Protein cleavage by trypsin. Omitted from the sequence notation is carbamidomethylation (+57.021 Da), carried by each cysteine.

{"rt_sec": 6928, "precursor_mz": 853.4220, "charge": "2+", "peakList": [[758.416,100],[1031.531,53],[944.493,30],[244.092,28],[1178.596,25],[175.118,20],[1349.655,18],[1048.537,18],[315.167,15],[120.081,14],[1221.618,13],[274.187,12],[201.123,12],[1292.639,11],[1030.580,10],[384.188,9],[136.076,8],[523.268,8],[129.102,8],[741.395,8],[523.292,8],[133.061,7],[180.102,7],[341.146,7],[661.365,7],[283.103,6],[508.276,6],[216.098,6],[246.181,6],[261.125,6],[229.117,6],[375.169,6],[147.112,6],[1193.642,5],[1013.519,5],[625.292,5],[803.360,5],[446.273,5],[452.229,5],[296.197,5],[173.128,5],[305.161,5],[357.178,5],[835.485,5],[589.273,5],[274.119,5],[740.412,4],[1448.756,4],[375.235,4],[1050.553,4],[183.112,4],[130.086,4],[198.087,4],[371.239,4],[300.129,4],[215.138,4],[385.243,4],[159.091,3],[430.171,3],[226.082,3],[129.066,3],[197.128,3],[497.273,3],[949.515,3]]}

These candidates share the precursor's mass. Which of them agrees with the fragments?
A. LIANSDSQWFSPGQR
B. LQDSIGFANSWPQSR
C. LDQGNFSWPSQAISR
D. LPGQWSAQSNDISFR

C, namely LDQGNFSWPSQAISR. b and y ions with a match: 1 for A, 3 for B, 12 for C and 1 for D.

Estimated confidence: almost certain, 99%
Fragment ions: 175.118 -> y1; 375.235 -> y3; 446.273 -> y4; 661.365 -> y6; 758.416 -> y7; 944.493 -> y8; 1031.531 -> y9; 1178.596 -> y10; 1292.639 -> y11; 1349.655 -> y12; 229.117 -> b2; 357.178 -> b3; 740.412 -> y7-H2O; 741.395 -> y7-NH3; 1013.519 -> y9-H2O; 201.123 -> a2; 198.087 -> int SQ-H2O; 216.098 -> int SQ; 244.092 -> int DQ; 274.119 -> int SW; 300.129 -> int QGN; 384.188 -> int PSQA; 497.273 -> int PSQAI; 120.081 -> F immonium; 159.091 -> W immonium